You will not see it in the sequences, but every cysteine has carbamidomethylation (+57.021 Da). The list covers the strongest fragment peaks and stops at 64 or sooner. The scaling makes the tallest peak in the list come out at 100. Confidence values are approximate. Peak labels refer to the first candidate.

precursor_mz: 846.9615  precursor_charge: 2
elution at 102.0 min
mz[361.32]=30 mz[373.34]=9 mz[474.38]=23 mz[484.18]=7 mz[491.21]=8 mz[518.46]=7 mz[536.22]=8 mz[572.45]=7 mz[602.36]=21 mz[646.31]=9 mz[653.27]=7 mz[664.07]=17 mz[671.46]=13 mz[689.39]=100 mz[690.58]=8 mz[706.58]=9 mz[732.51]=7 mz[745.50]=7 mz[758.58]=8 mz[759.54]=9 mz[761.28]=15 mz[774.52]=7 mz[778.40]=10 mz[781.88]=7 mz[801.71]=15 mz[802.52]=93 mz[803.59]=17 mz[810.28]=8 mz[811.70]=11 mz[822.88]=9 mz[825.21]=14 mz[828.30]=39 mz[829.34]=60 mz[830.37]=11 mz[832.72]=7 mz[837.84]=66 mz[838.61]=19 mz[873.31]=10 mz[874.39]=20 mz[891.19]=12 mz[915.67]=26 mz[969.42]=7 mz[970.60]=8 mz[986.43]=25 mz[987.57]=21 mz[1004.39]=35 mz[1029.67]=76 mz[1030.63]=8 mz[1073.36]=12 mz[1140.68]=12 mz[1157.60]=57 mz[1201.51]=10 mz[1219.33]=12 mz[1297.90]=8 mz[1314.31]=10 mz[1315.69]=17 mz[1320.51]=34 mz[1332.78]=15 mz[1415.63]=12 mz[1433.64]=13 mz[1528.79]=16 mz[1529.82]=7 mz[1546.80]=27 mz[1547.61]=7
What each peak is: 361.32: y3+ +TIK, 474.38: y4+ +I, 602.36: y5+ +Q, 689.39: y6+ +S, 802.52: y7+ +L, 915.67: y8+ +L, 1029.67: y9+ +N, 1157.60: y10+ +Q, 1320.51: y11+ +Y, 373.34: b4+, 536.22: b5+ +Y, 664.07: b6+ +Q, 778.40: b7+ +N, 891.19: b8+ +L, 1004.39: b9+ +L, 1332.78: b12+ +SQI, 1433.64: b13+ +T, 1546.80: b14+ +I, 671.46: y6-H2O+, 1140.68: y10-NH3+, 518.46: b5-H2O+, 646.31: b6-H2O+, 761.28: b7-NH3+, 873.31: b8-H2O+, 874.39: b8-NH3+, 986.43: b9-H2O+, 1201.51: b11-H2O+, 1315.69: b12-NH3+, 1415.63: b13-H2O+, 1528.79: b14-H2O+, 837.84: p-H2O++, 690.58: y6+ M+1, 803.59: y7+ M+1, 1030.63: y9+ M+1, 1547.61: b14+ M+1
Plausible peptides:
* LGSDYQNLLSQITIK (confidence 0.99)
Modified residues: none; Molecular formula: C75H125N19O25; Precursor mass error: -0.6 ppm; Share of listed intensity explained: 71%; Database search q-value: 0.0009; Source protein: NAD-specific glutamate dehydrogenase (GDH2, P33327); Protein positions: 405-419; Organism: Saccharomyces cerevisiae

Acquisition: Species of origin: Saccharomyces cerevisiae. Peptides were generated by digestion with trypsin. Analysis was carried out on LTQ Orbitrap. Fragment m/z values are accurate only to about 0.5.